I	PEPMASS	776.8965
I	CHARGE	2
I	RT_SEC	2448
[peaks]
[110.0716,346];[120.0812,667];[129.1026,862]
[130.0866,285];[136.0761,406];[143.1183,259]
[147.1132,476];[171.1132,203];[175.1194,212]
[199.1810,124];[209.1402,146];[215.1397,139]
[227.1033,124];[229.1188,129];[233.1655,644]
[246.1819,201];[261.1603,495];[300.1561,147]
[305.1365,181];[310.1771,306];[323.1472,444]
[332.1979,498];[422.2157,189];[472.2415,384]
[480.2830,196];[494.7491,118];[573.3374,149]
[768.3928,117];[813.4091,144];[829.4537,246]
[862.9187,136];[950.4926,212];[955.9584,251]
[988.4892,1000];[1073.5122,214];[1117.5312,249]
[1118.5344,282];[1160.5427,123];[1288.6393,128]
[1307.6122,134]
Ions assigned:
  120.0812 F immonium
  129.1026 y1-H2O
  130.0866 y1-NH3
  147.1132 y1
  215.1397 a2
  246.1819 y2
  480.2830 y4
  1073.5122 b9
  1160.5427 b10
  1307.6122 b11
Best hit: ELTTRDEIDSFVK
Confidence in the match: good
Other contenders: none
Mods: none | Elemental formula: C67H109N17O25 | Calculated monoisotopic mass: 1551.7781 Da | Error: +0.3 ppm | Share of listed intensity explained: 29% | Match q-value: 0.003 | Measured neutral mass: 1551.778 Da | Residues the ladder does not order: E1-D9

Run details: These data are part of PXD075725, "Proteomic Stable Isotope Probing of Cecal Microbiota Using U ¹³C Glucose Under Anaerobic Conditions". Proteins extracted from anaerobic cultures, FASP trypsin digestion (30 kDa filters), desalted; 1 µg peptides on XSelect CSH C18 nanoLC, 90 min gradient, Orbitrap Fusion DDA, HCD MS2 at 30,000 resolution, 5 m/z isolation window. Sample details: organism: mouse cecal microbiota; treatment: 100% U-13C glucose labelling; medium: deoxygenated M9 medium with 0.3 g/L sodium thioglycolate; setting: anaerobic incubation. The protease used was trypsin. Instrument used: Orbitrap Fusion Lumos. Fragmentation used: HCD.